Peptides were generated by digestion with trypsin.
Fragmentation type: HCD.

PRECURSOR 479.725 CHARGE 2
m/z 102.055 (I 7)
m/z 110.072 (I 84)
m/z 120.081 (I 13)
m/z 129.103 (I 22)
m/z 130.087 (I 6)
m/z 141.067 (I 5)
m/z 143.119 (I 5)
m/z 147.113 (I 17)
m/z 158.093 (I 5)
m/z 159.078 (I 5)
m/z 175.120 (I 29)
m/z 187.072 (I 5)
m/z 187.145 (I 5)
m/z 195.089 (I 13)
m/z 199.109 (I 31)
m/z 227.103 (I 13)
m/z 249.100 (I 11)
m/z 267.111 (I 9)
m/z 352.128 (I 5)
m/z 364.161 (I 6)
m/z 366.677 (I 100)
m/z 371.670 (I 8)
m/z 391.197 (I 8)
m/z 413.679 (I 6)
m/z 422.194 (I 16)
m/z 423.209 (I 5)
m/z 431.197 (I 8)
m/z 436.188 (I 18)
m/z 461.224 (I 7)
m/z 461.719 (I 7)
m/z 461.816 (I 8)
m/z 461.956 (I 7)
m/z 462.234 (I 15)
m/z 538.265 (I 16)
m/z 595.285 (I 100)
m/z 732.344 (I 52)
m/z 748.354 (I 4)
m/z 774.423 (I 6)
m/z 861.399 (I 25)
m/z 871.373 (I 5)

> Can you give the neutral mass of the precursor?
The neutral mass is 957.435 Da, from (m/z − 1.00728) × 2.

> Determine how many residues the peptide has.
Length: 8 residues.

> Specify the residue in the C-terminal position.
Arginine, R.

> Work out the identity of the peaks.
102.06 immonium E
110.07 immonium H
120.08 immonium F
158.09 y1-17
175.12 y1
195.09 internal HG
199.11 a2
227.10 b2
249.10 internal EH-18
267.11 internal EH
364.16 b3
366.68 y6^2
391.20 y3
422.19 y7-18^2
431.20 y7^2
538.27 y4
595.29 y5
732.34 y6

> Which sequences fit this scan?
PEHGFSER (99%)